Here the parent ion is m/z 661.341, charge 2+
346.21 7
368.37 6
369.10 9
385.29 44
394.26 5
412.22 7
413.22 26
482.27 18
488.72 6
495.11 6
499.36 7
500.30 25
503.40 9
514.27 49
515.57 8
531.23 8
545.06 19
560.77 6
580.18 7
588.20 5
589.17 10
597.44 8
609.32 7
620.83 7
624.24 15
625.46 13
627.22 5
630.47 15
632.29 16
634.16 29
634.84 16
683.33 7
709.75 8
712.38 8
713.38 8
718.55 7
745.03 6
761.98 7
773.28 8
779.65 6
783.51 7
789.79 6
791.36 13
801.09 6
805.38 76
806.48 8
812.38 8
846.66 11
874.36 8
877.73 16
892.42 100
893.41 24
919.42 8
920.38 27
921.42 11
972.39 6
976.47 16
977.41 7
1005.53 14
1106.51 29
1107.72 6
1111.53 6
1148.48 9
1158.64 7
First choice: QSTLSYQEPLR
Match confidence: 99%
Mods: none
Chemical formula: C57H92N16O20
Intensity explained: 53%
Source protein: Coagulation factor XIII B chain (F13B, P05160)
Stretches of unproven order: Y6-Q7, P9-R11
Ion assignments: 385.29 is y_3 +PLR | 514.27 is y_4 +E | 805.38 is y_6 +YQ | 892.42 is y_7 +S | 1005.53 is y_8 +L | 503.40 is y_8++ | 1106.51 is y_9 +T | 597.44 is y_10++ +S | 412.22 is b_4-H2O | 413.22 is b_4-NH3 | 499.36 is b_5-H2O | 500.30 is b_5-NH3 | 791.36 is b_7-NH3 | 919.42 is b_8-H2O | 920.38 is b_8-NH3 | 806.48 is y_6 iso1 | 893.41 is y_7 iso1 | 921.42 is b_8-NH3 iso1

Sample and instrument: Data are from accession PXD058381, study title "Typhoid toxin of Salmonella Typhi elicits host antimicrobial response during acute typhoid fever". The sample was prepared from Homo sapiens. Recorded for this sample: material: blood plasma, immunodepleted of 14 abundant proteins. Proteins were digested with trypsin. Fragmentation by CID; spectra measured on LTQ Orbitrap Elite. Fragment m/z values are accurate only to about 0.5.